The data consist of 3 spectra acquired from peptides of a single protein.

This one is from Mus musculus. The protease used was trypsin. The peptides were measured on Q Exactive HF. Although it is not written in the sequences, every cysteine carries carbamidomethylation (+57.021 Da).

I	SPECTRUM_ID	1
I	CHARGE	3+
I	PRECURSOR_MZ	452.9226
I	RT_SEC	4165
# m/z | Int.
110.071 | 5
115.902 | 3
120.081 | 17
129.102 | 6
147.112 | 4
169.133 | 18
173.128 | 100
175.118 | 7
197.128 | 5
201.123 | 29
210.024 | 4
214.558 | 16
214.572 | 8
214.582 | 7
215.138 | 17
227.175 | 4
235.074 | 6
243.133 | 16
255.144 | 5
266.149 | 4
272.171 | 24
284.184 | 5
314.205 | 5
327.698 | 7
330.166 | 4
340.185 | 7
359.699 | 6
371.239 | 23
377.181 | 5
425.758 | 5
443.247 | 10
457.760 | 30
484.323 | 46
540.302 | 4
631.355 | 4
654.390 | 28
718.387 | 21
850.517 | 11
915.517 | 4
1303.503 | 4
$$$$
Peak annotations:
m/z 173.128: a2
m/z 484.323: y4
m/z 457.760: y8²⁺
m/z 201.123: b2
m/z 654.390: y6-CH4SO
m/z 272.171: y2
m/z 371.239: y3
m/z 718.387: y6
m/z 169.133: internal-PV-CO
m/z 215.138: internal-IE-CO
m/z 243.133: internal-IE
m/z 850.517: y8-CH4SO
m/z 443.247: b4
m/z 327.698: y6-CH4SO²⁺
m/z 340.185: internal-IEP
m/z 175.118: y1
m/z 235.074: internal-SM(ox)
m/z 359.699: y6²⁺
m/z 314.205: b3
m/z 197.128: internal-PV
m/z 425.758: y8-CH4SO²⁺
m/z 255.144: y2-NH3
m/z 631.355: y5
m/z 227.175: internal-LI
m/z 540.302: b5
Rank 1: SLIEPVSM(ox)IVPR
Est. probability: 99%

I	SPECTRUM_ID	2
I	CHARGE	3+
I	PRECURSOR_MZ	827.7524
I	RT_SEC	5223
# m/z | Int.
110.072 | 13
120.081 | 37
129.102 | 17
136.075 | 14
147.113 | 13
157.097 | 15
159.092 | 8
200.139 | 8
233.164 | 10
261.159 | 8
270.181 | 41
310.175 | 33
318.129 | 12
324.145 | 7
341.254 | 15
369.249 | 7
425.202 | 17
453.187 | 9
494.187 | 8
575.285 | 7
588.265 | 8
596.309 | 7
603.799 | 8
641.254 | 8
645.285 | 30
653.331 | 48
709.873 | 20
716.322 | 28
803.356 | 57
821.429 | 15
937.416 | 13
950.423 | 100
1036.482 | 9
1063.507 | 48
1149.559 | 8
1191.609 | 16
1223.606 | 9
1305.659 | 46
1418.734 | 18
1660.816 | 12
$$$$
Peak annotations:
m/z 950.423: y8
m/z 803.356: y7
m/z 1063.507: y9
m/z 653.331: b12²⁺
m/z 1305.659: b12
m/z 270.181: b3
m/z 120.081: immonium F
m/z 310.175: y2
m/z 645.285: y5
m/z 716.322: y6
m/z 709.873: b13²⁺
m/z 1418.734: b13
m/z 425.202: y3
m/z 129.102: a2
m/z 1191.609: b11
m/z 821.429: b7
m/z 157.097: b2
m/z 341.254: a4
m/z 136.075: immonium Y
m/z 147.113: y1
m/z 110.072: immonium H
m/z 1660.816: y15
m/z 233.164: internal-LF-CO
m/z 453.187: internal-EWH
m/z 159.092: immonium W
m/z 588.265: y4
m/z 261.159: internal-LF
m/z 596.309: b11²⁺
m/z 324.145: internal-WH
m/z 369.249: b4
Rank 1: VGLVEWHPTTANILFSAGYDYK
Est. probability: 99%

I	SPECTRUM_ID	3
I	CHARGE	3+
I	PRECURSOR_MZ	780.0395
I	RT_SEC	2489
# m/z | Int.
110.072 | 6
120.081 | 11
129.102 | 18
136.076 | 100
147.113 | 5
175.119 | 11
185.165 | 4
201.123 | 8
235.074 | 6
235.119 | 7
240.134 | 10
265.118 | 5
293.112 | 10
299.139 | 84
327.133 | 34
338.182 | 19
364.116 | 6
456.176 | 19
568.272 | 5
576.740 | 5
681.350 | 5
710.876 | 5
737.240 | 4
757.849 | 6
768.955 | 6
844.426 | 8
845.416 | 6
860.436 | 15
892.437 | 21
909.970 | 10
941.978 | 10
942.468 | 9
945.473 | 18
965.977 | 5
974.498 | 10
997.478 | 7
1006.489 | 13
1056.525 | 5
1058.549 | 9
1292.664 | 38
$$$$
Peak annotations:
m/z 136.076: immonium Y
m/z 299.139: a2
m/z 1292.664: y10
m/z 327.133: b2
m/z 892.437: y14²⁺
m/z 456.176: b3
m/z 338.182: y2
m/z 945.473: y7
m/z 860.436: y14-CH4SO²⁺
m/z 1006.489: y16²⁺
m/z 175.119: y1
m/z 974.498: y16-CH4SO²⁺
m/z 909.970: y15-CH4SO²⁺
m/z 941.978: y15²⁺
m/z 293.112: internal-YE
m/z 1058.549: y8
m/z 844.426: y6
m/z 235.119: internal-PH
m/z 997.478: y16-H2O²⁺
m/z 110.072: immonium H
m/z 235.074: internal-SM(ox)
m/z 364.116: internal-SM(ox)E
m/z 568.272: y4
m/z 681.350: y5
m/z 710.876: y11²⁺
m/z 265.118: internal-TY
Rank 1: YYEVSM(ox)EKPHLTYLTEYR
Est. probability: 99%

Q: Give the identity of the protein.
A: Coronin-2A (Coro2a, Q8C0P5).

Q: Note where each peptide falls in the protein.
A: VGLVEWHPTTANILFSAGYDYK (135-156), YYEVSMEKPHLTYLTEYR (297-314), SLIEPVSMIVPR (348-359).

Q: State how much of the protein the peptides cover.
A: Of 524 residues, they cover 52 (10%).